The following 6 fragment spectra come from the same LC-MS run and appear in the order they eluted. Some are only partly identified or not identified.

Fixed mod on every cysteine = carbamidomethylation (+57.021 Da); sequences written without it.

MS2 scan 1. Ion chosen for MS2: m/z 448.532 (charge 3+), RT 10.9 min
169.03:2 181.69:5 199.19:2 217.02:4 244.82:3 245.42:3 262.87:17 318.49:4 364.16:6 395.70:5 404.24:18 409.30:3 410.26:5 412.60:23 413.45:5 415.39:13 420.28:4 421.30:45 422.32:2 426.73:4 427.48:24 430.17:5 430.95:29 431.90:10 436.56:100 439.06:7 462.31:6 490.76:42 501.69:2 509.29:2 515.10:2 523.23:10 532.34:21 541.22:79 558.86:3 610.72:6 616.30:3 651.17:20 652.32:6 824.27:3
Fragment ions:
| m/z | ion |
|---|---|
| 824.27 | y7 |
| 412.60 | y7(2+) |
| 462.31 | y8(2+) |
| 490.76 | y9(2+) |
| 541.22 | y10(2+) |
| 262.87 | b2 |
| 364.16 | b3 |
| 421.30 | b4 |
| 532.34 | y10-H2O(2+) |
| 422.32 | b4+i |
Proposed peptide: DM(ox)TGVGMM(ox)DAKR
Posterior probability: 0.80
Alternative assignments: DM(ox)TGVGM(ox)MDAKR - 0.20
Localization is not certain.
Protein: Elongation factor Ts (tsf, A0A2T5IK99)
Position in protein: 14-25

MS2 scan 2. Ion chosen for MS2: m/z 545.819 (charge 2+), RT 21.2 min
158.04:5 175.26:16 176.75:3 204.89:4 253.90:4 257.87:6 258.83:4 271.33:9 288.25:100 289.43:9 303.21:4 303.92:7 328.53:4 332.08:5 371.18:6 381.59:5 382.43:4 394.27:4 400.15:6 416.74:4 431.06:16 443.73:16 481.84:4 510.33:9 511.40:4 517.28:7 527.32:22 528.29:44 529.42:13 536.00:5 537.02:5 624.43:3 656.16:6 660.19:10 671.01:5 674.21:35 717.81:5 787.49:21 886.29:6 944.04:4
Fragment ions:
| m/z | ion |
|---|---|
| 332.08 | y3 |
| 431.06 | y4 |
| 674.21 | y6 |
| 787.49 | y7 |
| 394.27 | y7(2+) |
| 886.29 | y8 |
| 443.73 | y8(2+) |
| 204.89 | b2 |
| 303.92 | b3 |
| 660.19 | b6 |
| 656.16 | y6-H2O |
| 527.32 | b5-H2O |
Proposed peptide: GFVIKDVNAK
Posterior probability: 0.99
Elemental formula: C50H83N13O14
Monoisotopic mass: 1089.6182 Da
Bond coverage: 5 of 9
Protein: Uncharacterized protein YutD (C8U37_112110, A0A2T5IJ31)
Position in protein: 202-211

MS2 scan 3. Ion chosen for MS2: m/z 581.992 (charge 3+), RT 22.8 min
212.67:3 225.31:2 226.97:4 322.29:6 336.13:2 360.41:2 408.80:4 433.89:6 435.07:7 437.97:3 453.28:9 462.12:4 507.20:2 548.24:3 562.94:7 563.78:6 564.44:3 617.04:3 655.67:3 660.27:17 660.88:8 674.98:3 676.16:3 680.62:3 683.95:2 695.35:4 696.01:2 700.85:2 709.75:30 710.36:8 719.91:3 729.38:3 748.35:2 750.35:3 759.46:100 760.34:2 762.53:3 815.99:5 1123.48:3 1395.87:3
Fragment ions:
| m/z | ion |
|---|---|
| 408.80 | y6(2+) |
| 709.75 | y12(2+) |
| 759.46 | y13(2+) |
| 815.99 | y14(2+) |
| 226.97 | b2 |
| 700.85 | y12-H2O(2+) |
| 750.35 | y13-H2O(2+) |
| 655.67 | b12-H2O(2+) |
| 660.27 | y5 or y11(2+) |
Proposed peptide: IIVVSDDVSRDELRK
Posterior probability: 0.85
Alternative assignments: other - 0.15
Elemental formula: C74H130N22O26
Monoisotopic mass: 1742.9527 Da
Bond coverage: 4 of 14
Protein: PTS system mannose-specific EIIAB component (C8U37_10881, A0A2T5IL11)
Position in protein: 191-205

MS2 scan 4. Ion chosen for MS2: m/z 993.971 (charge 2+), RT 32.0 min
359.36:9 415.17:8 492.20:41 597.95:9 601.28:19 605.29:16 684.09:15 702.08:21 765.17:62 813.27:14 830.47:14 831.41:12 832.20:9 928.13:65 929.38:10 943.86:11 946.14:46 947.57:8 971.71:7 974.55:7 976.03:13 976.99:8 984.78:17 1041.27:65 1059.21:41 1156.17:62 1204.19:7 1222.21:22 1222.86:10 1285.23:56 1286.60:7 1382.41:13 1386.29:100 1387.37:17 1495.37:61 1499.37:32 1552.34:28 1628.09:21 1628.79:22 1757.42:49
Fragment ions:
| m/z | ion |
|---|---|
| 492.20 | y5 |
| 605.29 | y6 |
| 765.17 | y7 |
| 928.13 | y8 |
| 1041.27 | y9 |
| 1156.17 | y10 |
| 1285.23 | y11 |
| 1386.29 | y12 |
| 1499.37 | y13 |
| 1757.42 | y15 |
| 601.28 | b5 |
| 702.08 | b6 |
| 946.14 | b8 |
| 1059.21 | b9 |
| 1222.21 | b10 |
| 1382.41 | b11 |
| 1495.37 | b12 |
| 1552.34 | b13 |
| 684.09 | b6-H2O |
| 813.27 | b7-H2O |
| 1204.19 | b10-H2O |
| 984.78 | p-H2O(2+) |
| 1387.37 | y12+i |
Proposed peptide: TKEELTEDLYCIGCGAK
Posterior probability: 0.99
Elemental formula: C83H135N21O31S2
Monoisotopic mass: 1985.9074 Da
Bond coverage: 11 of 16
Protein: Uncharacterized protein (C8U37_10199, A0A2T5IR23)
Position in protein: 2-18

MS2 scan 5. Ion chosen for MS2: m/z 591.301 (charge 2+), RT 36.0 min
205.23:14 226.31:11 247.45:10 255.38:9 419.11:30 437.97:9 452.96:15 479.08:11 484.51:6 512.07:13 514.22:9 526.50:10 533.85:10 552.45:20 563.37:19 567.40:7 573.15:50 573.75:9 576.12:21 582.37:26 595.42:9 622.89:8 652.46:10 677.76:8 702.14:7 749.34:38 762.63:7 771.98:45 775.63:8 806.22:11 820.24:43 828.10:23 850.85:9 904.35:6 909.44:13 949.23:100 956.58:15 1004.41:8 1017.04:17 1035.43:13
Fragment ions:
| m/z | ion |
|---|---|
| 820.24 | y8 |
| 949.23 | y9 |
| 419.11 | b4 |
| 1035.43 | b10 |
| 573.15 | b6-H2O |
| 904.35 | b9-H2O |
| 582.37 | p-H2O(2+) |
Proposed peptide: TMEGTAMSLLK
Posterior probability: 0.90
Elemental formula: C49H88N12O17S2
Monoisotopic mass: 1180.5832 Da
Bond coverage: 4 of 10
Protein: Phosphate acyltransferase (plsX, A0A2T5IAE9)
Position in protein: 239-249

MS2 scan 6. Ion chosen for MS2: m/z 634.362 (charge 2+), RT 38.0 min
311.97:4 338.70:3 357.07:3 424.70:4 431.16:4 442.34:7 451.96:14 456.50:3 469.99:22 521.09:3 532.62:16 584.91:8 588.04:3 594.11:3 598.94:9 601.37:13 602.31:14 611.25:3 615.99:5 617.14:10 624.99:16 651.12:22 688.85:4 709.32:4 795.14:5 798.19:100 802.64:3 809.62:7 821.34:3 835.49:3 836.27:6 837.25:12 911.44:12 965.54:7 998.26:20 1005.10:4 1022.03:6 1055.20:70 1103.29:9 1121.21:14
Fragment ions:
| m/z | ion |
|---|---|
| 431.16 | y4 |
| 594.11 | y5 |
| 651.12 | y6 |
| 798.19 | y7 |
| 911.44 | y8 |
| 998.26 | y9 |
| 1055.20 | y10 |
| 584.91 | y11(2+) |
| 357.07 | b4 |
| 469.99 | b5 |
| 617.14 | b6 |
| 837.25 | b8 |
| 1121.21 | b11 |
| 451.96 | b5-H2O |
| 1103.29 | b11-H2O |
| 624.99 | p-H2O(2+) |
Proposed peptide: VLGSIFGYNAVK
Posterior probability: 0.99
Elemental formula: C60H94N14O16
Monoisotopic mass: 1266.6972 Da
Bond coverage: 9 of 11
Protein: ATP-dependent 6-phosphofructokinase (pfkA, A0A2T5ILH8)
Position in protein: 262-273

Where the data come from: Species of origin: Trichococcus patagoniensis. Experimental condition: strain: DSM 18806T; material: cells; treatment: growth at 0 °C; extract: French press lysate, in-gel tryptic digest; fraction: gel slice c. The proteins were cleaved with trypsin. Mass spectrometer LTQ Orbitrap, fragmentation CID. MS2 resolution: low (0.5 m/z tolerance).